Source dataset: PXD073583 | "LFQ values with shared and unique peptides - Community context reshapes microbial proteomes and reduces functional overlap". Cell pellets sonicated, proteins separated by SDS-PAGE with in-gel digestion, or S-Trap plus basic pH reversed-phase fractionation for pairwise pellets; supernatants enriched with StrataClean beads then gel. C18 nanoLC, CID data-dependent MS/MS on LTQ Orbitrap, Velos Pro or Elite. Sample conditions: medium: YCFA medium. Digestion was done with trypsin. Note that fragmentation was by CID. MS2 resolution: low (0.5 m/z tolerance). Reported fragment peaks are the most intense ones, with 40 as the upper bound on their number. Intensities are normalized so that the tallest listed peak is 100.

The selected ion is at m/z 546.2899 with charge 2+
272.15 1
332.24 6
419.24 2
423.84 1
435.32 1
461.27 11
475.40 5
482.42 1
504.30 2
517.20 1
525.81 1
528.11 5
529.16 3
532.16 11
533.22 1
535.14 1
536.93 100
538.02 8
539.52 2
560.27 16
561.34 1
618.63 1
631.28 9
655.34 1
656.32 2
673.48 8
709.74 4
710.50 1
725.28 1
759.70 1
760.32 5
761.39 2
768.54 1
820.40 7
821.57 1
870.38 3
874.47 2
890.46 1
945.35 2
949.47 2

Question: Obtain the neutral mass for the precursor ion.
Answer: 1090.565 Da, obtained as 2 × (m/z − 1.00728).

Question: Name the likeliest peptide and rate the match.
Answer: AAEFIVENAK
P(correct): 0.99

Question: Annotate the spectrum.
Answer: 536.93 prec-H2O^2, 560.27 y5, 532.16 b5, 461.27 y4, 631.28 b6, 673.48 y6, 820.40 y7, 332.24 y3, 475.40 y8^2, 760.32 b7, 504.30 a5, 949.47 y8, 419.24 b4, 761.39 b7 13C, 561.34 y5 13C, 821.57 y7 13C, 533.22 b5 13C